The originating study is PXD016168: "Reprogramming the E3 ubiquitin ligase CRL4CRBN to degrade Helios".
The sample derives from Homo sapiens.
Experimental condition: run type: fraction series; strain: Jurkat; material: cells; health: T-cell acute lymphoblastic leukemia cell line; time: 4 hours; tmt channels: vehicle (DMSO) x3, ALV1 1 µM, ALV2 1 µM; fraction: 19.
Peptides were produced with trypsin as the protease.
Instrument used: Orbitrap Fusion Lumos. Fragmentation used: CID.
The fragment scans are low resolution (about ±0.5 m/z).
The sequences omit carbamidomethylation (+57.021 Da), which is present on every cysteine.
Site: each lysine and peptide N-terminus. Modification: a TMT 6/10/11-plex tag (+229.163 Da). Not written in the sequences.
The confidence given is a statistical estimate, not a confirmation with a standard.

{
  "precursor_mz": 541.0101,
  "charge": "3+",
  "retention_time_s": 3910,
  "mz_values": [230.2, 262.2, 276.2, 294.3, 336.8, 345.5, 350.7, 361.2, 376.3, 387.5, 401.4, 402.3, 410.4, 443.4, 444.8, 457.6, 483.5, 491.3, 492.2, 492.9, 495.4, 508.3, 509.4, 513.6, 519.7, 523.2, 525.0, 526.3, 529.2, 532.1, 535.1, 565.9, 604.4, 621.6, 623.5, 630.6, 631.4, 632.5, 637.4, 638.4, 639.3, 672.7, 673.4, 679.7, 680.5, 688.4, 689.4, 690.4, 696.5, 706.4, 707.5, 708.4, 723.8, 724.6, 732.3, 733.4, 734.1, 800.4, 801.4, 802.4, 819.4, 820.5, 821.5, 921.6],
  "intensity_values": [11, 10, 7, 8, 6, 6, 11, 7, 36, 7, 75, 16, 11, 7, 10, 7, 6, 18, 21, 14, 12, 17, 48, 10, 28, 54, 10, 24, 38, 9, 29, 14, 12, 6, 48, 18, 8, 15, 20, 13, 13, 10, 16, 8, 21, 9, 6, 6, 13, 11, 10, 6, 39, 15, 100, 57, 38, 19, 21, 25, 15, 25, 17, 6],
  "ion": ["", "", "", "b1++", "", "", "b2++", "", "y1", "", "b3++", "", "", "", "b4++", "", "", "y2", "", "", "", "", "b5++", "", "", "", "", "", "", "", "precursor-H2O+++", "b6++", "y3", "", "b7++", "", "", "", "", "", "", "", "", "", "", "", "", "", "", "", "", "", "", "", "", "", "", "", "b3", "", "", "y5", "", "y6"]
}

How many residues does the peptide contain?
Length: 8 residues.

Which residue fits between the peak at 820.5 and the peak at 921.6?
The difference is 101.1, which corresponds to threonine (T), residue mass 101.0.

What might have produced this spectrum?
1) KLTSELDK (confidence 99%)